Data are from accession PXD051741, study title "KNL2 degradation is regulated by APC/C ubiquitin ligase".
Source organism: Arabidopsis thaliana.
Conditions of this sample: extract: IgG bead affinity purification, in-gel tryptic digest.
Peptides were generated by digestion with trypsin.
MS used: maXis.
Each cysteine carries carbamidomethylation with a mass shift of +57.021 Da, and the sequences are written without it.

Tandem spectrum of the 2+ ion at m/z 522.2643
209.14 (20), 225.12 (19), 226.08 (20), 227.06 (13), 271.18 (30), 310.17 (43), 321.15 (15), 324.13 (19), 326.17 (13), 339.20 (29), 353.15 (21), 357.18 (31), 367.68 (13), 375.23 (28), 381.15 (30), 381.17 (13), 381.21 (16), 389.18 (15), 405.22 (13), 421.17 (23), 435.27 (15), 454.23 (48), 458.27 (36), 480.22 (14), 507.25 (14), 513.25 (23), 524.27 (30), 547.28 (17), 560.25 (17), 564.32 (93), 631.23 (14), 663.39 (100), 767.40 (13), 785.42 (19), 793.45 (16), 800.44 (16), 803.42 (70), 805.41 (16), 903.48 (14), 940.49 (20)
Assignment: DGAHVEFLR (prob. 95%)
Mods: none
Formula: C46H70N14O14
Monoisotopic mass: 1042.5196 Da
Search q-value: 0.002
Neutral mass: 1042.514 Da
Annotation:
226.08 → b3-H2O
271.18 → y2-NH3
381.15 → b4
435.27 → y3
480.22 → b5
513.25 → int(HVEF)
564.32 → y4
663.39 → y5
800.44 → y6